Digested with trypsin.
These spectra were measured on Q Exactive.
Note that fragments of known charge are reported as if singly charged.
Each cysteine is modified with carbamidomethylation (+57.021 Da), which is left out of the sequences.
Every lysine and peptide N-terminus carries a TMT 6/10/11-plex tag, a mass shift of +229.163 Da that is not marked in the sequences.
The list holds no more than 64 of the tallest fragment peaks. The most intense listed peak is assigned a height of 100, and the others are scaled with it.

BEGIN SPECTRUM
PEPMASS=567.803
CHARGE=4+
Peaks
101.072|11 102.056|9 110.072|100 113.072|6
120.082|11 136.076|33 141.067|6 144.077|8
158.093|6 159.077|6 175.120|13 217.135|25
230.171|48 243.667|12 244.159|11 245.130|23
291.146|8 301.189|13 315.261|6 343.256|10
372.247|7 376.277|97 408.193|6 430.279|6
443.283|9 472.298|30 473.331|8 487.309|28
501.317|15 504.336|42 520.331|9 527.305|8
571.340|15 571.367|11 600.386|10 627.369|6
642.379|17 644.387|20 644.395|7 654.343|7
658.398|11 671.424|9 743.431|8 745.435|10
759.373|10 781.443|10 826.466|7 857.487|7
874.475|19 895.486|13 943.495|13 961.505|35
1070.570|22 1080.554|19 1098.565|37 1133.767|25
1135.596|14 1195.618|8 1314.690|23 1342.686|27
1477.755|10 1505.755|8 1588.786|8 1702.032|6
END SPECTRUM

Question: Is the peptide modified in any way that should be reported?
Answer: No, none.

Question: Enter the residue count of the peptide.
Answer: Length: 16 residues.

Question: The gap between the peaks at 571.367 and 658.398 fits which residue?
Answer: A residue mass of 87.032, that of serine (S), matches the observed gap of 87.031.

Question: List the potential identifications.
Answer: IEVSSESHPFYTGTQK (confidence 99%)

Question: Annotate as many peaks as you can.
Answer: 376.277 y1, 504.336 y2, 343.256 b1, 472.298 b2, 571.367 b3, 658.398 b4, 745.435 b5, 874.475 b6, 961.505 b7, 1098.565 b8, 1195.618 b9, 1342.686 b10, 1505.755 b11, 487.309 y2-17, 244.159 y2-17^2, 644.395 y4-18, 943.495 b7-18, 1080.554 b8-18, 1588.786 b12-18, 315.261 a1, 1070.570 a8, 1314.690 a10, 1477.755 a11, 141.067 int(TG-18), 159.077 int(TG), 217.135 int(PF-28), 245.130 int(PF), 408.193 int(PFY), 101.072 Imm-Q, 102.056 Imm-E, 110.072 Imm-H, 120.082 Imm-F, 136.076 Imm-Y, 230.171 tag ion

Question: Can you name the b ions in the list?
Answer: b1, b2, b3, b4, b5, b6, b7, b8, b9, b10 and b11.

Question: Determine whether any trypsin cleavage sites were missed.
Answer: There are none.

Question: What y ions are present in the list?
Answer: y1 and y2.